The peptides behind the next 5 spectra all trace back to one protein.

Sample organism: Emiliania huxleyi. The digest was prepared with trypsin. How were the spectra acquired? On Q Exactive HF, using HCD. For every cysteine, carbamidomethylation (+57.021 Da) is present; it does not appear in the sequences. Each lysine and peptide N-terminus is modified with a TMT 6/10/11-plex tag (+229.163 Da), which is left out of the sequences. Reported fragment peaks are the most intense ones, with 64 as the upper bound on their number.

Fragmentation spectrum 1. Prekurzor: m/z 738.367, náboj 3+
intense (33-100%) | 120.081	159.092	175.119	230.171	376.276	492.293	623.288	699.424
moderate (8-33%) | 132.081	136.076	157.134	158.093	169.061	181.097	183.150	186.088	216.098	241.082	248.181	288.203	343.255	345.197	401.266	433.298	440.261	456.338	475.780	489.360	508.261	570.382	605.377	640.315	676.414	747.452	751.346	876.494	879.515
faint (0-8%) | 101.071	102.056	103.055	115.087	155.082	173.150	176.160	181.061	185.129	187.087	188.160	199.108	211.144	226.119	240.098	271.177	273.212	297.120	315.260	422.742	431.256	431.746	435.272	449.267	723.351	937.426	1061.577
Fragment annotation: y1 at 175.119, y2 at 288.203, y3 at 435.272, y4 at 492.293, y5 at 605.377, y6 at 676.414, y7 at 747.452, y8 at 876.494, y10 at 1061.577, b1 at 345.197, b2 at 508.261, b3 at 623.288, b4 at 751.346, b5 at 937.426, y1-NH3 at 158.093, y2-NH3 at 271.177, a4 at 723.351, int AI-CO at 157.134, int AI at 185.129, int QG at 186.088, int SQ at 216.098, imm Q at 101.071, imm E at 102.056, imm F at 120.081, imm Y at 136.076, imm W at 159.092, intact tag at 230.171
Candidate: DYDQWSQGQEAAIGFLR (prob. 99%)

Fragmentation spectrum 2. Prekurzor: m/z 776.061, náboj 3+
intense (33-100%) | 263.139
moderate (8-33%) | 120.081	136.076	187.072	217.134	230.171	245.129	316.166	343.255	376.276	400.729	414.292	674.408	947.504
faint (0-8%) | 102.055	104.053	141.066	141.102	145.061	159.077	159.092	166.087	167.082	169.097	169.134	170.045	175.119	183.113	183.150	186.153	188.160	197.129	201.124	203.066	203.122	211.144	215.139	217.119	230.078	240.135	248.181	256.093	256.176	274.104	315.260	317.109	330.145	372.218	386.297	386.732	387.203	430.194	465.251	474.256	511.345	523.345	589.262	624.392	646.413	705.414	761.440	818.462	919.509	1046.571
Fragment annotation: y1 at 166.087, y2 at 263.139, b1 at 343.255, b2 at 414.292, b3 at 511.345, b4 at 674.408, b5 at 761.440, b6 at 818.462, b7 at 947.504, b8 at 1046.571, y2-H2O at 245.129, a1 at 315.260, a2 at 386.297, a4 at 646.413, a7 at 919.509, int AS-H2O at 141.066, int AP-CO at 141.102, int SG at 145.061, int AS at 159.077, int AP at 169.097, int LP-CO at 183.150, int GE at 187.072, int SD at 203.066, int LP at 211.144, int DN at 230.078, int SGE-H2O at 256.093, int SGE at 274.104, int APF at 316.166, int SDN at 317.109, int APFA at 387.203, int SDNL at 430.194, int PFAASD at 589.262, imm E at 102.055, imm M at 104.053, imm F at 120.081, imm Y at 136.076, intact tag at 230.171
Candidate: IAPYSGEVMAPFAASDNLPF (prob. 99%)

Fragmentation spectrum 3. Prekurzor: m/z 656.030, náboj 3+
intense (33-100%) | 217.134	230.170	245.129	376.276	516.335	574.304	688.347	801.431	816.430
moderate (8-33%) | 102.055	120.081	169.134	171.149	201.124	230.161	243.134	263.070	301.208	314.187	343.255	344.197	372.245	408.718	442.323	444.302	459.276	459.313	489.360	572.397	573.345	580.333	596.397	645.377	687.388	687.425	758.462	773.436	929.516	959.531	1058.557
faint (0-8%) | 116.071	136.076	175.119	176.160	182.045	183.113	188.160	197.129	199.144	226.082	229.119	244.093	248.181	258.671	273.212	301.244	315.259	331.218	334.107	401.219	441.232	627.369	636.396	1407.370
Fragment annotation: y1 at 376.276, y2 at 489.360, y3 at 636.396, b1 at 301.208, b2 at 372.245, b3 at 459.276, b4 at 574.304, b5 at 688.347, b6 at 801.431, y3-CH4SO at 572.397, y4-CH4SO at 687.425, y5-CH4SO at 758.462, a1 at 273.212, a6 at 773.436, int ADM(+15.99) at 334.107, int PFV at 344.197, imm F at 120.081, intact tag at 230.170
Candidate: AASDNLPFVADM(+15.99)LK (prob. 99%)

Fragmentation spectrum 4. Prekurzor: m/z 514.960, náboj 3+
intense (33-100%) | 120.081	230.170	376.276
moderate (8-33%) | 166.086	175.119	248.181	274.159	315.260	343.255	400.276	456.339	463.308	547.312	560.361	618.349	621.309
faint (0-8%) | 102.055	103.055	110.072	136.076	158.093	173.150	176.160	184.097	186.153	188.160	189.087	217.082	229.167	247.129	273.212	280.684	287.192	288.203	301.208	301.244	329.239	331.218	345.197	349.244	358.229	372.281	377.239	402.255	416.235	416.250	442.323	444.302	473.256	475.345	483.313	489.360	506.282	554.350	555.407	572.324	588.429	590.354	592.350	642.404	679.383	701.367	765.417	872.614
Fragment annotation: y1 at 376.276, y2 at 463.308, y3 at 592.350, y4 at 679.383, b1 at 287.192, b2 at 400.276, b3 at 547.312, b4 at 618.349, b5 at 765.417, b3-CH4SO at 483.313, b4-CH4SO at 554.350, a2 at 372.281, a4 at 590.354, imm E at 102.055, imm F at 120.081, intact tag at 230.170
Candidate: GIM(+15.99)AFVSESK (prob. 99%)

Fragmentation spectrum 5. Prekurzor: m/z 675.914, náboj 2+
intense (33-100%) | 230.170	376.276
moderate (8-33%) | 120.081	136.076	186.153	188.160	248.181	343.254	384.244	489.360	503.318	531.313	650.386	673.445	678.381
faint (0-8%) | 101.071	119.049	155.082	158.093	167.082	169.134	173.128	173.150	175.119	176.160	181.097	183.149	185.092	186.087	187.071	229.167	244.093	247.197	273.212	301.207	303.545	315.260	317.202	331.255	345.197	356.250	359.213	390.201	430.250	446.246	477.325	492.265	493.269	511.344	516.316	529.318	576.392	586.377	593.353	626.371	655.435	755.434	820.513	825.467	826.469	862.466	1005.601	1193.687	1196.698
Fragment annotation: y1 at 376.276, y2 at 489.360, y3 at 576.392, y4 at 673.445, y5 at 820.513, b2 at 384.244, b3 at 531.313, b4 at 678.381, b6 at 862.466, y4-H2O at 655.435, a2 at 356.250, a3 at 503.318, a4 at 650.386, imm F at 120.081, intact tag at 230.170
Candidate: PGFFPSIK (prob. 99%)

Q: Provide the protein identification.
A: Light harvesting protein (Lhcf24, R1DAV6).

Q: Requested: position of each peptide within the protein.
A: DYDQWSQGQEAAIGFLR (57-73), PGFFPSIK (167-174), GIMAFVSESK (218-227), IAPYSGEVMAPFAASDNLPF (239-258), AASDNLPFVADMLK (251-264).

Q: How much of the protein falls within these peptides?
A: Out of 268 residues, 61; that is 23%.